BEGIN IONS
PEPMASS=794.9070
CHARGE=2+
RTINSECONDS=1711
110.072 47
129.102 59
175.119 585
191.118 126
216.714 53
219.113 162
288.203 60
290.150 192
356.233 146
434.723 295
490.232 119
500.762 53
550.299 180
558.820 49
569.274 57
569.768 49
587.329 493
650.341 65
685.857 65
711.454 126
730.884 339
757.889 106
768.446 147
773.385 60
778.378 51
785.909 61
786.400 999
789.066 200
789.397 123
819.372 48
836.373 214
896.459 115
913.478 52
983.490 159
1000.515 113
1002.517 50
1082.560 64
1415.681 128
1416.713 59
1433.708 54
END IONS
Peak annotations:
- 175.12: y1
- 913.48: y7
- 1000.52: y8
- 500.76: y8++
- 550.30: y9++
- 650.34: y11++
- 685.86: y12++
- 219.11: b2
- 290.15: b3
- 490.23: b5
- 773.39: b8
- 896.46: y7-NH3
- 983.49: y8-NH3
- 1082.56: y9-NH3
- 191.12: a2
- 785.91: precursor-H2O++
- 786.40: precursor-NH3++
Rank 1: AFAAEVSPQEEVRR (very strong)
Chemical formula: C68H109N21O23
Calculated monoisotopic mass: 1587.8005 Da
Protein match: Acyl-CoA dehydrogenase (FRAAL0379, Q0RTP3)
Residues the ladder does not order: A1-F2, A4-E5, Q9-R13

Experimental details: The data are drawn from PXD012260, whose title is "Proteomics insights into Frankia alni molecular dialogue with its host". organism=Frankia alni ACN14a. Experimental condition: strain: ACN14a. The proteins had been digested by trypsin. Instrument of acquisition: Q Exactive.